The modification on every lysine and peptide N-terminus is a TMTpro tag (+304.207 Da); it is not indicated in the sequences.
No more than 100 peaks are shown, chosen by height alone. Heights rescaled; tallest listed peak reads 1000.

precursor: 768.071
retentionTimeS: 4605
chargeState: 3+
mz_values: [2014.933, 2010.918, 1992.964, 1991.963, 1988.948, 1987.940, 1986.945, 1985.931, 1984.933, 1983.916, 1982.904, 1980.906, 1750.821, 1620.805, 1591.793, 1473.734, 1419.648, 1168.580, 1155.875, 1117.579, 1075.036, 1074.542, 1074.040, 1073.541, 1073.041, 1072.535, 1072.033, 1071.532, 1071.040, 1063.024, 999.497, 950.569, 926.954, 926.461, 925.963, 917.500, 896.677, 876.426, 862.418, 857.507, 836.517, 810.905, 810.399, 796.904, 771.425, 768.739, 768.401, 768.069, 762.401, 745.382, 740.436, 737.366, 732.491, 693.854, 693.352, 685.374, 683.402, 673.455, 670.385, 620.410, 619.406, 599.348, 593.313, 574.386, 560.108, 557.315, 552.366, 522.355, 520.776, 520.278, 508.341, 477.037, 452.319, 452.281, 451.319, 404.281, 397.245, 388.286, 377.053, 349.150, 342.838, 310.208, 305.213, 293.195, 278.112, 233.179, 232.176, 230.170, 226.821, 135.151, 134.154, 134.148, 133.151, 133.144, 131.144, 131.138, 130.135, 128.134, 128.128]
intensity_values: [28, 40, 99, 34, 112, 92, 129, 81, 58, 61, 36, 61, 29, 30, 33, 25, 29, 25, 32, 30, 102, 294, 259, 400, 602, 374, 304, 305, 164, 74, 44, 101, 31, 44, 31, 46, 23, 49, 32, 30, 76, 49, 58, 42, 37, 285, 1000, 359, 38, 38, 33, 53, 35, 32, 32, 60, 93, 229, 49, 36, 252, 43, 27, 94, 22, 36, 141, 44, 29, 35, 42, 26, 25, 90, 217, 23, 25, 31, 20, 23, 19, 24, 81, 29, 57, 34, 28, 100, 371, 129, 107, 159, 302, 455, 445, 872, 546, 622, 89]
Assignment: FFATREEAESFMTK
Match probability: 0.99
Elemental formula: C92[13C]14H162N20[15N]4O30S; Calculated mass: 2301.1960 Da; Matched intensity: 42%; Measured neutral mass: 2301.191 Da
Ion assignments:
128.128,reporter ion
128.134,reporter ion
130.135,reporter ion
131.138,reporter ion
131.144,reporter ion
133.144,reporter ion
133.151,reporter ion
134.148,reporter ion
134.154,reporter ion
135.151,reporter ion
305.213,tag ion
451.319,y(1)
452.281,b(1)
452.319,y(1) M+1
520.278,b(6)-NH3++
520.776,b(6)-NH3++ M+1
552.366,y(2)
593.313,b(7)++
599.348,b(2)
670.385,b(3)
683.402,y(3)
693.352,b(9)++
693.854,b(9)++ M+1
762.401,parent-NH3+++
768.069,parent+++
771.425,b(4)
810.399,b(11)++
810.905,b(11)++ M+1
917.500,y(5)
925.963,y(13)++
926.461,y(13)++ M+1
1117.579,y(7)
1168.580,b(7)-NH3
1750.821,b(12)
Probable second peptide in the scan: VGIVYNYANASDLPAK/3 at m/z 768.43, with y(2) 522.355, b(3) 574.386, y(3) 619.406, b(4) 673.455, y(4) 732.491, b(5) 836.517

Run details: Protease for the digest: trypsin. Source instrument: Orbitrap Fusion Lumos.